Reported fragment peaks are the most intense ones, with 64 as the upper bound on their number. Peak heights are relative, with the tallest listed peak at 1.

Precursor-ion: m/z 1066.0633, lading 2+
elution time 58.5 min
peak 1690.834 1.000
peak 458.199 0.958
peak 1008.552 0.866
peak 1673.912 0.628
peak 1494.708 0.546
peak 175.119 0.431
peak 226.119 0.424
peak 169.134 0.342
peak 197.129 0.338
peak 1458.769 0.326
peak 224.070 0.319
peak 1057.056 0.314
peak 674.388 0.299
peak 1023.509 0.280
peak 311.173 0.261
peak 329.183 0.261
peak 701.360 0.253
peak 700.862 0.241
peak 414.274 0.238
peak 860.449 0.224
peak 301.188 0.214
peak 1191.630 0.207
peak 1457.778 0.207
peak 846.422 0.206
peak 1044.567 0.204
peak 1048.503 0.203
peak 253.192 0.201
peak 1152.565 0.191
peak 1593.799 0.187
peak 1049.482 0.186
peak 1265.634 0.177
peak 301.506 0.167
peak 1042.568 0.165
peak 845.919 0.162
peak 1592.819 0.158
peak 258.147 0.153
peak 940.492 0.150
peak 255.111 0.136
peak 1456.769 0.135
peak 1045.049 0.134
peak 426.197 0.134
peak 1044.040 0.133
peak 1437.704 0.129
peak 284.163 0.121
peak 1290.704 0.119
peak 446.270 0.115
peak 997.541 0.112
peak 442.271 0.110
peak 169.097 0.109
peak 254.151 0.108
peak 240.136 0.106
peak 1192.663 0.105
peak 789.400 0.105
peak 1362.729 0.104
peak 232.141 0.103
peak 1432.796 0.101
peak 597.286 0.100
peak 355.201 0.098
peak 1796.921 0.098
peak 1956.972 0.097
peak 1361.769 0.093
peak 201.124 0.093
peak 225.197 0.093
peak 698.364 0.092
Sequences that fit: {"DRADQLAAVASGLTSLTAGASR": "highly likely"}
Calculated mass: 2130.1029 Da
Precursor mass error: +4.3 ppm
Bonds covered: 6 of 21
Neutral mass: 2130.112 Da
Stretches of unproven order: R2-D4, Q5-L6, A10-S21
Fragment matches:
175.119: y1+
1191.630: y13+
1290.704: y14+
1432.796: y16+
1673.912: y18+
1008.552: y21++
458.199: b4+
940.492: b9+
1956.972: b21+
846.422: y9-NH3+
255.111: b2-NH3+
1057.056: p-H2O++
240.136: VAS-H2O internal
258.147: VAS internal
329.183: AVAS internal

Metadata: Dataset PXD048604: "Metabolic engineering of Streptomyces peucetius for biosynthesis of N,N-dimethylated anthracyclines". The sample originates from Streptomyces peucetius subsp. caesius. Digest: trypsin. Instrument: Q Exactive HF, HCD.